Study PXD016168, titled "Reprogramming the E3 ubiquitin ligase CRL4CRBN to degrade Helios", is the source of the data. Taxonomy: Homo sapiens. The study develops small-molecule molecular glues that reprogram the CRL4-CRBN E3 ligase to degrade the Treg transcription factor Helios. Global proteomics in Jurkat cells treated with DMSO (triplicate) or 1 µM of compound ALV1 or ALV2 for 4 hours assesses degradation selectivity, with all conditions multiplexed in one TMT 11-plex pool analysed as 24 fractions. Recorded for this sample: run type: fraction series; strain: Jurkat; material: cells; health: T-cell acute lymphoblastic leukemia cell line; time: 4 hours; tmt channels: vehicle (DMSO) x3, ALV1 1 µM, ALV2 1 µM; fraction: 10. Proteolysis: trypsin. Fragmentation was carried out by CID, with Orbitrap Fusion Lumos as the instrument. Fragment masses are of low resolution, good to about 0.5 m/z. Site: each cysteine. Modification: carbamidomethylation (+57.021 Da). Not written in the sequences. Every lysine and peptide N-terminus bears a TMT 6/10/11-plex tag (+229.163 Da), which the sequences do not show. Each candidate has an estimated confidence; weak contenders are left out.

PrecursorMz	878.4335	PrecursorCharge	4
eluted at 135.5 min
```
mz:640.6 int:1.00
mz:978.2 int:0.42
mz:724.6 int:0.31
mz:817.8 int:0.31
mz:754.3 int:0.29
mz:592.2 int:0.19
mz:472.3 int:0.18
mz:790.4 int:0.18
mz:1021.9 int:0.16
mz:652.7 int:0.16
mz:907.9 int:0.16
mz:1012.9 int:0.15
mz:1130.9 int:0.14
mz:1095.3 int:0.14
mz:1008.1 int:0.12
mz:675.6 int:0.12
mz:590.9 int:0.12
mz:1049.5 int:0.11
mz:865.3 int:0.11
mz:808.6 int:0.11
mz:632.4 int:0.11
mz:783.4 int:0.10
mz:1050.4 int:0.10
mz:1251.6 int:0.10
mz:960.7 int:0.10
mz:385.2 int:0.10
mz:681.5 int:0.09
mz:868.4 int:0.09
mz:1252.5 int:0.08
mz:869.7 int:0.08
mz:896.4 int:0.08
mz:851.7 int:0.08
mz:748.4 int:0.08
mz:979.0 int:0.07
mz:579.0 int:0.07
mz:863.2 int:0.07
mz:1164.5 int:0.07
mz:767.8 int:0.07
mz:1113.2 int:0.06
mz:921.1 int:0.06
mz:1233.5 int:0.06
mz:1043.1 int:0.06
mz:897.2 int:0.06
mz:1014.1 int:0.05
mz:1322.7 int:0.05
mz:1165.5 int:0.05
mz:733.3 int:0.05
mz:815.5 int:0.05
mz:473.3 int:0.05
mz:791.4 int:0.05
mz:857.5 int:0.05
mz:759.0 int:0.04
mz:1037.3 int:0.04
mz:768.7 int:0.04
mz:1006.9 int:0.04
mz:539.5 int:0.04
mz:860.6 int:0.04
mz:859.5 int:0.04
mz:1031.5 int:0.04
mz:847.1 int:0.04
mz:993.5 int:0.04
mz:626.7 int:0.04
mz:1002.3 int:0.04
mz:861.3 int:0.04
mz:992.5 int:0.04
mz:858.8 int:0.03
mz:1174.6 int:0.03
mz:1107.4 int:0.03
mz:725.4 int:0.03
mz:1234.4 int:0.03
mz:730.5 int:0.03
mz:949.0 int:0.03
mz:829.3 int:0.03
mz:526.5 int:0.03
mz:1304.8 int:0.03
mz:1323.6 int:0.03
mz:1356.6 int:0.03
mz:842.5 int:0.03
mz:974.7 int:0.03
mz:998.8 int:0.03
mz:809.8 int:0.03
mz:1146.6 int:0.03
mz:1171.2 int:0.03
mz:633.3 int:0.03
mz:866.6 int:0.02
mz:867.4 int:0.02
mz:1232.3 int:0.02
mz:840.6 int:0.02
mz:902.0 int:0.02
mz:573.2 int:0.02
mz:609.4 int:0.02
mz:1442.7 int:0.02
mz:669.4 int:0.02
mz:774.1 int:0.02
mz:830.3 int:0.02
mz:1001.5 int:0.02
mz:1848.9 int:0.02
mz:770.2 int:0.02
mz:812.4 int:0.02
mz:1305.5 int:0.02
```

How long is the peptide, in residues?
The peptide is 29 residues long.

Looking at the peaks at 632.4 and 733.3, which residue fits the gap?
Peak-to-peak difference 100.9; matches threonine (T), residue mass 101.0.

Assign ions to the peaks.
385.2 is y(3), 472.3 is y(4), 473.3 is y(4) iso1, 526.5 is b(5) 2+, 590.9 is b(6) 2+, 632.4 is y(5), 633.3 is y(5) iso1, 640.6 is b(7) 2+, 724.6 is b(9) 2+, 733.3 is y(6), 790.4 is y(7), 791.4 is y(7) iso1, 808.6 is b(11)-H2O 2+, 817.8 is b(11) 2+, 868.4 is b(12) 2+, 896.4 is b(13) 2+, 978.2 is b(14) 2+, 992.5 is y(9), 1012.9 is b(15)-H2O 2+ or b(15)-NH3 2+, 1021.9 is b(15) 2+, 1031.5 is y(10)-H2O, 1049.5 is y(10), 1095.3 is b(16) 2+, 1130.9 is b(17) 2+, 1146.6 is y(11)-H2O, 1164.5 is y(11), 1165.5 is y(11) iso1, 1233.5 is y(12)-H2O, 1234.4 is y(12)-H2O iso1, 1251.6 is y(12), 1252.5 is y(12) iso1, 1322.7 is y(13), 1323.6 is y(13) iso1

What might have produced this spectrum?
KYSDVEVPASVTGYSFASDGDSGTCSPLR, 99%

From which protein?
Alpha-adducin (ADD1, P35611), residues 406 to 434.